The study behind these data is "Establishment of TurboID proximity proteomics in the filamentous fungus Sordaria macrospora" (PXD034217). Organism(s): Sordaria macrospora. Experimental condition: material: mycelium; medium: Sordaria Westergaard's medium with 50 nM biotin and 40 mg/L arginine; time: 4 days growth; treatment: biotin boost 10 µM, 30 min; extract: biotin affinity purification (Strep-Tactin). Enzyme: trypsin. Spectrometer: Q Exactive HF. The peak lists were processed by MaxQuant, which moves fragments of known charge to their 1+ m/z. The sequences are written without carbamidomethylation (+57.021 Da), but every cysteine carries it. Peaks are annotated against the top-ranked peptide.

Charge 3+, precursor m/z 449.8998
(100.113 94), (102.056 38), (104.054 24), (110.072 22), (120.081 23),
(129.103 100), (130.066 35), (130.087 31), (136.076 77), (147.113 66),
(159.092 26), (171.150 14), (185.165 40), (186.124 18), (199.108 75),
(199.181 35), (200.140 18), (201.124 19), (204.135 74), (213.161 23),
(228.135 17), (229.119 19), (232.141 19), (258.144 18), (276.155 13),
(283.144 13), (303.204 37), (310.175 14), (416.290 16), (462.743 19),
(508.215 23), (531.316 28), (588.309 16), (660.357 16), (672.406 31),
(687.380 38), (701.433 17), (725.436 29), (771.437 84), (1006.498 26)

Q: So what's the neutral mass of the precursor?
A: Subtract 1.00728 from the m/z and multiply the result by 3: 1346.678 Da.

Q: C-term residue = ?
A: Lysine, i.e. K.

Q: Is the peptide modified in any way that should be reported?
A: No, none to report.

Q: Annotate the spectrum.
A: 129.103 y1-18, 204.135 y2, 147.113 y1, 102.056 imm. E, 303.204 y3, 130.087 y1-17, 531.316 y5, 104.054 imm. M, 186.124 y2-18, 660.357 y6, 416.290 y4

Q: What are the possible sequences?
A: MKVEEAEDLVGK
Confidence: 99%

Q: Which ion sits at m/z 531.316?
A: Peak m/z 531.316 -> y5: the last 5 residues (DLVGK), charge 1+.